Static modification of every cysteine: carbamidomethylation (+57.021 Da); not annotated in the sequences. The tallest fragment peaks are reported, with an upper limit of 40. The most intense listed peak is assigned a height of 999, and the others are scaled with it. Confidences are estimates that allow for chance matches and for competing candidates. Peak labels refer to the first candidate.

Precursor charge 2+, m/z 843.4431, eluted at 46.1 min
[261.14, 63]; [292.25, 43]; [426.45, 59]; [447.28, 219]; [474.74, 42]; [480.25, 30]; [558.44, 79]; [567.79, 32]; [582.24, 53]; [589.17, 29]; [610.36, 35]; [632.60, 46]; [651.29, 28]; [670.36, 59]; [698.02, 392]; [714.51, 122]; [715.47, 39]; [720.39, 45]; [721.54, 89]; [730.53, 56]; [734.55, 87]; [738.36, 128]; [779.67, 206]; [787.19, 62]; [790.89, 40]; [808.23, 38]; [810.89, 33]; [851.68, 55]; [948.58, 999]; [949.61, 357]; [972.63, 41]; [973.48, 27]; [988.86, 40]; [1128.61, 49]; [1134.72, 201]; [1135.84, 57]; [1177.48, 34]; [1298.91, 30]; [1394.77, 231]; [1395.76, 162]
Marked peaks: 292.25 (b2) | 426.45 (y7++) | 558.44 (y5) | 567.79 (y9++) | 698.02 (y11++) | 714.51 (y6) | 715.47 (y6 13C) | 720.39 (b5-H2O) | 721.54 (b5-NH3) | 734.55 (b11++) | 738.36 (b5) | 779.67 (y12++) | 851.68 (y7) | 948.58 (y8) | 949.61 (y8 13C) | 972.63 (b7) | 973.48 (b7 13C) | 1128.61 (b8) | 1134.72 (y9) | 1135.84 (y9 13C) | 1394.77 (y11) | 1395.76 (y11 13C)
Proposed peptide: KYPYWPHRPIESL
Posterior probability: 99%
Runners-up: none found
Mass error: -0.5 ppm | Explained intensity: 79% | Backbone bonds with an ion: 8 of 12 | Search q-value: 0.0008 | Measured neutral mass: 1684.872 Da

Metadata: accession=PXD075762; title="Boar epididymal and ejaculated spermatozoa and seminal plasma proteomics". The sample was obtained from Sus scrofa domesticus. Experimental condition: strain: Pietrain; material: epididymal spermatozoa; health: mature fertile; fraction: gel band 14; extract: SDS extraction, SDS-PAGE in-gel tryptic digest. Enzyme: trypsin. MS/MS on LTQ Orbitrap Velos, fragmentation by CID. Expect fragment mass errors of up to 0.5 m/z.